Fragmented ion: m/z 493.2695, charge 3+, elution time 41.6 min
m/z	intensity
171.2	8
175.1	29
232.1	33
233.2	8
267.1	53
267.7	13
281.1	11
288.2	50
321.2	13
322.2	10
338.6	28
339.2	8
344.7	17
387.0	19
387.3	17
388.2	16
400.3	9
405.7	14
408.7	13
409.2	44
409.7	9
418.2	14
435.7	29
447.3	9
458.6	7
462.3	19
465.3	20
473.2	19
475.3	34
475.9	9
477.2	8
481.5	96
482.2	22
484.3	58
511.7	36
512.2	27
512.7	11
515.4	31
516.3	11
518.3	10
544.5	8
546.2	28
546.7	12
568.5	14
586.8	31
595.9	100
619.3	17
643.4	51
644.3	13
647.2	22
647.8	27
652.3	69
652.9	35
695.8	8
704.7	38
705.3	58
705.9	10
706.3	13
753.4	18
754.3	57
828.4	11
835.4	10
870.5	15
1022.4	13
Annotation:
  175.1 y1
  288.2 y2
  387.3 y3
  515.4 y4
  643.4 y5
  387.0 y6^2
  458.6 y8^2
  447.3 b2
  619.3 b4
  835.4 b6
  418.2 b6^2
  482.2 b7^2
  546.2 b8^2
  595.9 b9^2
  652.3 b10^2
  544.5 b3-18
  409.2 b6-18^2
  586.8 b9-18^2
  644.3 y5 iso1
Top candidate: [TMTpro]-AADGSEQQVIR, confident
PTMs: a TMTpro tag on the N-terminus
Monoisotopic mass: 1476.7857 Da
Precursor mass error: +0.6 ppm
Explained intensity: 36%
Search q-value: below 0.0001
From protein: Nucleic acid/nucleotide deaminase of polymorphic system toxin (KY5_3319c, A0A291QA14)
Location: 633-643
Species: Streptomyces formicae
Precursor neutral mass: 1476.787 Da
Residues the ladder does not order: A1-A2

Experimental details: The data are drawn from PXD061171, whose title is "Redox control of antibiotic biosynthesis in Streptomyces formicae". The sample derives from Streptomyces formicae. Recorded for this sample: material: whole-cell biomass; medium: SFM agar; time: 5 days growth. The protease used was trypsin. Spectra were recorded on Orbitrap Eclipse using CID fragmentation. The fragment scans are low resolution (about ±0.5 m/z).